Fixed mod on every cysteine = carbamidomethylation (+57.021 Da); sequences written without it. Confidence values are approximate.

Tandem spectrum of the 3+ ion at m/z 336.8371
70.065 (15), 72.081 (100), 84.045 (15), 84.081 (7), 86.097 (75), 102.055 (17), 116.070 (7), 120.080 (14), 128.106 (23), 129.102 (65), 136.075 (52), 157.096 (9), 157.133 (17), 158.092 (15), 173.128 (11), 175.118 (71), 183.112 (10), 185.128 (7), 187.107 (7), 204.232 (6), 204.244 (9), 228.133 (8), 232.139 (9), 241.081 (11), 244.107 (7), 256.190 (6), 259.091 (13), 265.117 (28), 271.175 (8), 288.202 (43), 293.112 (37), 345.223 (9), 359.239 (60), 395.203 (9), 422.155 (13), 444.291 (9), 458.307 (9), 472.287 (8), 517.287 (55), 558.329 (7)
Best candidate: YEEEVALR
Certainty: very high
Modified residues: none
Elemental formula: C44H69N11O16
Error: -2.9 ppm
Explained intensity: 66%
Cleavages seen: 6 of 7
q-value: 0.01
Precursor neutral mass: 1007.489 Da
Residues whose order the peaks leave open: Y1-E2
Explained peaks:
| m/z | ion |
|---|---|
| 175.118 | y1 |
| 288.202 | y2 |
| 359.239 | y3 |
| 458.307 | y4 |
| 293.112 | b2 |
| 422.155 | b3 |
| 158.092 | y1-NH3 |
| 271.175 | y2-NH3 |
| 265.117 | a2 |
| 157.133 | internal AL-CO |
| 185.128 | internal AL |
| 241.081 | internal EE-H2O |
| 259.091 | internal EE |
| 72.081 | immonium V |
| 84.045 | immonium E-H2O |
| 86.097 | immonium L/I |
| 102.055 | immonium E |
| 136.075 | immonium Y |

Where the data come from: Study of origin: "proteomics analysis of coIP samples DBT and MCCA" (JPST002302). The sample was taken from Mus musculus. The sample: genotype: wild type; treatment: anti-MCCA antibody pull-down. The digesting enzyme was trypsin. The spectra come from Q Exactive, and fragmentation was by HCD.